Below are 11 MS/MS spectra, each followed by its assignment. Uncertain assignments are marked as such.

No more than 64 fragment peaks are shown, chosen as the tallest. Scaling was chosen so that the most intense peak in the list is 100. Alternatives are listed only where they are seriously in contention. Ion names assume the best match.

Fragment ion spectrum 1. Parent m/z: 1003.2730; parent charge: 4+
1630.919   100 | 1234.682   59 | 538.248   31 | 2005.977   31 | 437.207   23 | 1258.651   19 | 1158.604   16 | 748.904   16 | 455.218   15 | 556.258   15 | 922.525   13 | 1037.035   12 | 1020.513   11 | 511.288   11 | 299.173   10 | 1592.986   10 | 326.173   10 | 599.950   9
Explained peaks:
- y(12), 1234.68
- y(16), 1630.92
- b(4)-H2O, 455.22
- b(5)-H2O, 556.26
- internal-LAN, 299.17
- internal-VPE, 326.17
- internal-PTGAAL, 511.29
Rank 1: EELTTPTGAALLANLAEGSVDYYPSIVPEKIGYGAGSKK
Reliability: uncertain, 60%
Other candidates: none of these, uncertain, 40%
Precursor neutral mass: 4009.063 Da

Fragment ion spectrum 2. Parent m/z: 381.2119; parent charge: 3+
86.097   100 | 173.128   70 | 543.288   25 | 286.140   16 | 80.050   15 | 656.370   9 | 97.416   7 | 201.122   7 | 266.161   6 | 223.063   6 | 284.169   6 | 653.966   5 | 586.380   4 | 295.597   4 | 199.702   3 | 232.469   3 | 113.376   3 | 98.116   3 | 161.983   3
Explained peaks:
- y(2), 284.17
- y(5), 543.29
- y(6), 656.37
- b(2), 201.12
- y(2)-H2O, 266.16
- a(2), 173.13
- internal-IGD, 286.14
- imm. L/I, 86.10
Rank 1: SIGDIISATHK
Reliability: probable, 90%
Calculated mass: 1140.6139 Da | Matched intensity: 81% | Precursor neutral mass: 1140.614 Da | Order not shown by the fragments: S1-I2, G3-I5, S7-T9, H10-K11

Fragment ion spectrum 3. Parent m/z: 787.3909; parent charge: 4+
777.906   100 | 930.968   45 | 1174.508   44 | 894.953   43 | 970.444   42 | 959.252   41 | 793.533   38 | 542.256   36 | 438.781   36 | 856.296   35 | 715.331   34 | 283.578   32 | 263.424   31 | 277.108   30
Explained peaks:
- y(13)^2, 777.91
- y(15)^2, 894.95
- b(6), 715.33
- b(9), 1174.51
- b(8)-H2O, 970.44
Rank 1: RTVDDQWSWLAYAGLWQDPLRADLDR
Reliability: uncertain, 60%
Other candidates: none of these, uncertain, 40%
Precursor neutral mass: 3145.534 Da

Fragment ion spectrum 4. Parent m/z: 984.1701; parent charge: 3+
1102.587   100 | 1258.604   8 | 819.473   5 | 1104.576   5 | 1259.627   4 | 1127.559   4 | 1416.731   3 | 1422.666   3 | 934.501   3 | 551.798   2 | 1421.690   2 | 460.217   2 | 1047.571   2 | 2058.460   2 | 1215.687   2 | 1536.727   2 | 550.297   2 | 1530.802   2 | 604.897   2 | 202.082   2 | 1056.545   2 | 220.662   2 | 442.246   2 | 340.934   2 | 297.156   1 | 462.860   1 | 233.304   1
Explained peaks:
- y(7), 819.47
- y(8), 934.50
- y(10), 1102.59
- y(10)^2, 551.80
- y(11), 1215.69
- y(13), 1416.73
- b(9), 1056.55
- b(10), 1127.56
- b(11), 1258.60
- b(12), 1421.69
- internal-NS, 202.08
Rank 1: LTEEQGRELAMYLNSLPADDVLFGLR
Reliability: probable, 90%
Calculated mass: 2949.4906 Da | Matched intensity: 79% | Precursor neutral mass: 2949.488 Da | Order not shown by the fragments: L1-L9, N14-S15, P17-A18, D20-R26

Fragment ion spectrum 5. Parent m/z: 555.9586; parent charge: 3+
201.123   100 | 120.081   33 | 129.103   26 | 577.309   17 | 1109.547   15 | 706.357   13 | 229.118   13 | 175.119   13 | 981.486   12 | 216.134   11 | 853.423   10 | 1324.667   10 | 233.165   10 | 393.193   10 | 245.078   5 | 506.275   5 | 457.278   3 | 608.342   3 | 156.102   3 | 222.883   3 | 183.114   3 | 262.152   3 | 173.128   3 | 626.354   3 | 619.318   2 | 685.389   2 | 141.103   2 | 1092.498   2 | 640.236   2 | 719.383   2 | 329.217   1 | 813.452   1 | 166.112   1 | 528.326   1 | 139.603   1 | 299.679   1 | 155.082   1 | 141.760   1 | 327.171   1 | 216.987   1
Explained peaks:
- y(1), 175.12
- y(2), 262.15
- y(3), 393.19
- y(4), 506.28
- y(5), 577.31
- y(6), 706.36
- y(7), 853.42
- y(8), 981.49
- y(9), 1109.55
- y(10)^2, 619.32
- y(11), 1324.67
- y(12)^2, 719.38
- b(2), 229.12
- b(6), 685.39
- b(7), 813.45
- a(2), 201.12
- internal-SK, 216.13
- internal-ISK, 329.22
- internal-ISKQ, 457.28
- imm. F, 120.08
Rank 1: DIISKQQFEALMSR
Reliability: secure, 99%
Calculated mass: 1664.8556 Da | Matched intensity: 79% | Precursor neutral mass: 1664.854 Da | Order not shown by the fragments: D1-I2

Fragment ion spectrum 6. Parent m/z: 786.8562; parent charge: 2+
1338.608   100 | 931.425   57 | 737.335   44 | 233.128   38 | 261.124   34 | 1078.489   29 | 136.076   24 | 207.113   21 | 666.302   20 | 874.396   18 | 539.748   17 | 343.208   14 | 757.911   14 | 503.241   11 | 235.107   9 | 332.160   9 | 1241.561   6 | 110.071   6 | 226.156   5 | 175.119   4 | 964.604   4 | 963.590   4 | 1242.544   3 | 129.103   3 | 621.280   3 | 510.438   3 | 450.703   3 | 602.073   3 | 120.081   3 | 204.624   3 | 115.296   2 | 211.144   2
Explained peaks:
- y(1), 175.12
- y(3), 343.21
- y(4), 503.24
- y(5), 666.30
- y(6), 737.34
- y(7), 874.40
- y(8), 931.43
- y(9), 1078.49
- y(9)^2, 539.75
- y(10), 1241.56
- y(10)^2, 621.28
- y(11), 1338.61
- b(2), 235.11
- b(3), 332.16
- a(2), 207.11
- internal-PY-CO, 233.13
- internal-PY, 261.12
- imm. H, 110.07
- imm. F, 120.08
- imm. Y, 136.08
Rank 1: YAPYFGHAYC[+57.0215]PAR
Reliability: secure, 99%
Calculated mass: 1571.6980 Da | Matched intensity: 91% | Precursor neutral mass: 1571.698 Da | Order not shown by the fragments: Y1-A2, P11-A12

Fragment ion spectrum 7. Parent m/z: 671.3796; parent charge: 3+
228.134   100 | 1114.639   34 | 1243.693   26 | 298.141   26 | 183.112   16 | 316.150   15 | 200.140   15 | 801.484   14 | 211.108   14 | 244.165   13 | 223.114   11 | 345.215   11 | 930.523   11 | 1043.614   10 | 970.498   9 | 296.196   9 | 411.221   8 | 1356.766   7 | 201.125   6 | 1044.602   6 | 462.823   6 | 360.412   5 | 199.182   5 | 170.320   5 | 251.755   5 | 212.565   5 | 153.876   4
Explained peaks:
- y(2), 244.17
- y(3), 345.22
- y(7), 801.48
- y(8), 930.52
- y(9), 1043.61
- y(10), 1114.64
- y(11), 1243.69
- y(12), 1356.77
- b(2), 228.13
- b(2)-NH3, 211.11
- a(2), 200.14
- internal-SL-H2O, 183.11
- internal-SL, 201.13
- internal-IDS-H2O, 298.14
- internal-IDS, 316.15
Rank 1: LNIDSLIEAIETNIKTPK
Reliability: secure, 99%
Calculated mass: 2011.1201 Da | Matched intensity: 80% | Precursor neutral mass: 2011.117 Da | Order not shown by the fragments: L1-N2, I3-L6, T12-K15, P17-K18

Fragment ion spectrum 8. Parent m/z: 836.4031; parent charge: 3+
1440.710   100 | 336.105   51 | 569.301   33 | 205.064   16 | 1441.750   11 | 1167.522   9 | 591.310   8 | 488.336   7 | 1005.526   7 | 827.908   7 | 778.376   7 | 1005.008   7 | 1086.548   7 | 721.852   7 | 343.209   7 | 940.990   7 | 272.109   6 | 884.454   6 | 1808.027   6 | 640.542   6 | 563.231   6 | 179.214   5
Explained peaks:
- y(3), 343.21
- y(5), 569.30
- y(13), 1440.71
- y(14)^2, 778.38
- y(15)^2, 827.91
- y(16)^2, 884.45
- y(17)^2, 940.99
- y(19)^2, 1005.01
- y(20)^2, 1086.55
- b(2), 205.06
- b(3), 336.11
- b(3)-CH4SO, 272.11
- b(6)-CH4SO, 563.23
Rank 1: M[+15.9949]GMYGALIVDPKDDSNSKPEPAR
Reliability: probable, 85%
Other candidates: none of these, outside chance, 15%
Calculated mass: 2506.1832 Da | Matched intensity: 79% | Precursor neutral mass: 2506.187 Da | Order not shown by the fragments: M1-G2, G5-A6, P11-K18, P19-E20, P21-R23

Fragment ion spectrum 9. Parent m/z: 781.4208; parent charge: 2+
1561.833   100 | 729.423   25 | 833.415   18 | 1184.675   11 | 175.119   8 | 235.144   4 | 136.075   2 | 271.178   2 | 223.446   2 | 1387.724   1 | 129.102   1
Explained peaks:
- y(1), 175.12
- y(7), 729.42
- y(11), 1184.68
- b(7), 833.42
- b(13), 1387.72
- y(2)-NH3, 271.18
- a(2), 235.14
- parent, 1561.83
- imm. Y, 136.08
Rank 1: YVDALRDPSSGILR
Reliability: uncertain, 60%
Other candidates: none of these, uncertain, 40%
Precursor neutral mass: 1560.827 Da

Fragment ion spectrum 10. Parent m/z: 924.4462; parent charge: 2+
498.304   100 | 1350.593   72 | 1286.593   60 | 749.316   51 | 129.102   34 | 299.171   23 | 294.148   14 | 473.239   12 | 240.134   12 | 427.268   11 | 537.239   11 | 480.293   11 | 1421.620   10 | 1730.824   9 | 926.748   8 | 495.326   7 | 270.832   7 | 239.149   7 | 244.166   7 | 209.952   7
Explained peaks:
- y(2), 294.15
- y(4), 537.24
- y(6), 749.32
- y(11), 1350.59
- y(12), 1421.62
- b(3), 299.17
- b(4), 427.27
- b(5), 498.30
- y(1)-H2O, 129.10
- y(4)-CH4SO, 473.24
- y(11)-CH4SO, 1286.59
- b(5)-H2O, 480.29
Rank 1: IGQKAPDFELPDQDM[+15.9949]K
Reliability: probable, 90%
Calculated mass: 1846.8771 Da | Matched intensity: 87% | Precursor neutral mass: 1846.878 Da | Order not shown by the fragments: I1-Q3, P6-L10, P11-D12, Q13-D14, M15-K16

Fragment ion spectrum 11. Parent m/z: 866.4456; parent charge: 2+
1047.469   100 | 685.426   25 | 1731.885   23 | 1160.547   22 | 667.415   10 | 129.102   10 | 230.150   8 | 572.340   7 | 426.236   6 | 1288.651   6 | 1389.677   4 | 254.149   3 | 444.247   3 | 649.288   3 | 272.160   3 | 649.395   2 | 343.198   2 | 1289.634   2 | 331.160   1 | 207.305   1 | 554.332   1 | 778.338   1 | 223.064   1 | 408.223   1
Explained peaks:
- y(5), 649.29
- y(6), 778.34
- y(9), 1047.47
- y(10), 1160.55
- y(11), 1288.65
- y(12), 1389.68
- b(3), 272.16
- b(4), 343.20
- b(5), 444.25
- b(6), 572.34
- b(7), 685.43
- b(3)-H2O, 254.15
- b(5)-H2O, 426.24
- b(6)-H2O, 554.33
- b(7)-H2O, 667.42
- parent, 1731.89
- internal-TK, 230.15
- internal-SAAT, 331.16
Rank 1: LSAATKLPATEWC[+57.0215]AGR
Reliability: probable, 90%
Calculated mass: 1730.8774 Da | Matched intensity: 93% | Precursor neutral mass: 1730.877 Da | Order not shown by the fragments: L1-A3, P8-T10, W12-R16

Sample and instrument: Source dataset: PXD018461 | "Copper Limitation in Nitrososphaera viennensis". Sample organism: Nitrososphaera viennensis EN76. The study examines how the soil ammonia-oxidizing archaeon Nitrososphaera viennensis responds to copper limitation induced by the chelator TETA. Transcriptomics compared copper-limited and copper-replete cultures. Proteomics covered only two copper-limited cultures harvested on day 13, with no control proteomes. Proteins were proteolysed with trypsin. Instrument of acquisition: Q Exactive Plus. Multiply charged fragments may be listed at their singly charged m/z, since the data were charge-deconvoluted.